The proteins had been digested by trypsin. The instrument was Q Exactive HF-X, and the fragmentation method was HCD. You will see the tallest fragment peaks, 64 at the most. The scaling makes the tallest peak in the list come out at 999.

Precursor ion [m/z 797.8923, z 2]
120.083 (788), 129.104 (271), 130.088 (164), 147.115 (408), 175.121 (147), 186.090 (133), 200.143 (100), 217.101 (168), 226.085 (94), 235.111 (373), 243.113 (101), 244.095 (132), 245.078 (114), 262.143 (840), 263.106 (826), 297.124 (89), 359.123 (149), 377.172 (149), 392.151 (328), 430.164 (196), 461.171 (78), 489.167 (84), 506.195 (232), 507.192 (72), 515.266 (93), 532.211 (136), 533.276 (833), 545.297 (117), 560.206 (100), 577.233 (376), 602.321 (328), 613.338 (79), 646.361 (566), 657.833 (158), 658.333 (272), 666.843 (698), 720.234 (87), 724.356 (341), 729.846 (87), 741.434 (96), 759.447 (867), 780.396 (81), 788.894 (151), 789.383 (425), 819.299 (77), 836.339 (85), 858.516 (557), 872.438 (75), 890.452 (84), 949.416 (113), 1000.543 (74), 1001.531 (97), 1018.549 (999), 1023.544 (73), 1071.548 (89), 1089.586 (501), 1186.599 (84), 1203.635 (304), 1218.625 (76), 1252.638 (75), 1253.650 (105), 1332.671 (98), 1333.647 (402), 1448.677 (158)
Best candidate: FDENAC[Carbamidomethyl]VIIRDDK [confident, 99%]
Mods: carbamidomethylation on C6; Molecular formula: C67H107N19O24S; Error: +15.3 ppm; Share of listed intensity explained: 88%; Measured neutral mass: 1593.770 Da
Matched peaks:
120.083 imm(F)
129.104 y1-H2O
130.088 y1-NH3
147.115 y1
186.090 internal NA
226.085 internal EN-H2O
235.111 a2
244.095 internal EN
245.078 internal DE
262.143 y2
263.106 b2
359.123 internal DEN
377.172 y3
392.151 b3
430.164 internal DENA
489.167 b4-NH3
506.195 b4
515.266 y4-H2O
533.276 y4
545.297 y9 2+
560.206 b5-NH3
577.233 b5
602.321 y10 2+
646.361 y5
657.833 y11-H2O 2+
658.333 y11-NH3 2+
666.843 y11 2+
720.234 b6-NH3
724.356 y12 2+
741.434 y6-H2O
759.447 y6
789.383 precursor-NH3 2+
836.339 b7
858.516 y7
949.416 b8
1000.543 y8-H2O
1001.531 y8-NH3
1018.549 y8
1089.586 y9
1186.599 y10-NH3
1203.635 y10
1332.671 y11
1333.647 b11
1448.677 b12